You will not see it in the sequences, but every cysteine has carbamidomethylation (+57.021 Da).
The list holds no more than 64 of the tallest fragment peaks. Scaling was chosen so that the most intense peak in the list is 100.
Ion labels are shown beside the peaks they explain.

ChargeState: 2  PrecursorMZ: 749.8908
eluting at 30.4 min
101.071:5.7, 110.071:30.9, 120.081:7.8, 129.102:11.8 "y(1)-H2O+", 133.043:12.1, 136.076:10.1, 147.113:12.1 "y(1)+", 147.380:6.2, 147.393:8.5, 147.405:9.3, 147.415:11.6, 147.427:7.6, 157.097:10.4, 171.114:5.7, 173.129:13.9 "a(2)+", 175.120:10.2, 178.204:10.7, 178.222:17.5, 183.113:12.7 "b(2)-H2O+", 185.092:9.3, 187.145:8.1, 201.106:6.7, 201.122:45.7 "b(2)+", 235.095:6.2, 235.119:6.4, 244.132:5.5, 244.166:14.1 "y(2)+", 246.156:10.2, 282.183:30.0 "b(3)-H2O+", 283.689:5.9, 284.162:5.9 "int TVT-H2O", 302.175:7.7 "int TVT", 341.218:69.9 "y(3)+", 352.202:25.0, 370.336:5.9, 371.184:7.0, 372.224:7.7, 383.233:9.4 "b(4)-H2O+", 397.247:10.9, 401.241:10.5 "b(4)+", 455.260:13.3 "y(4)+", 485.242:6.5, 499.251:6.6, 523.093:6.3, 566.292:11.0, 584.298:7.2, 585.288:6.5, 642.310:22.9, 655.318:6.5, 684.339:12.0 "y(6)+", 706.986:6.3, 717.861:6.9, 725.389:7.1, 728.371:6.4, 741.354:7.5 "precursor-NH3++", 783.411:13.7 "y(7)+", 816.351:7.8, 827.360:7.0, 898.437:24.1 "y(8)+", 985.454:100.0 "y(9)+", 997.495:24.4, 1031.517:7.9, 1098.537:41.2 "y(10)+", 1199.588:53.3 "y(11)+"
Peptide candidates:
1) VTVTLSDVNDNPPK (secure)
Molecular formula: C64H107N17O24
Calculated mass: 1497.7675 Da
Precursor mass error: -0.3 ppm
Matched intensity: 54%
Backbone bonds with an ion: 11 of 13
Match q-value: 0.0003
Precursor neutral mass: 1497.767 Da
Specificity: one end was not made by the enzyme
Stretches of unproven order: V1-T2, N9-D10

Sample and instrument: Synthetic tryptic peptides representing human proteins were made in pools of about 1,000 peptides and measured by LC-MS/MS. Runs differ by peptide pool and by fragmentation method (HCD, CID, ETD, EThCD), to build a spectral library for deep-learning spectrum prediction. Sample conditions: run type: standard; material: synthetic tryptic peptide pool. Mass spectrometer: Orbitrap Fusion ETD. Fragmentation method: HCD. Material: synthetic peptides.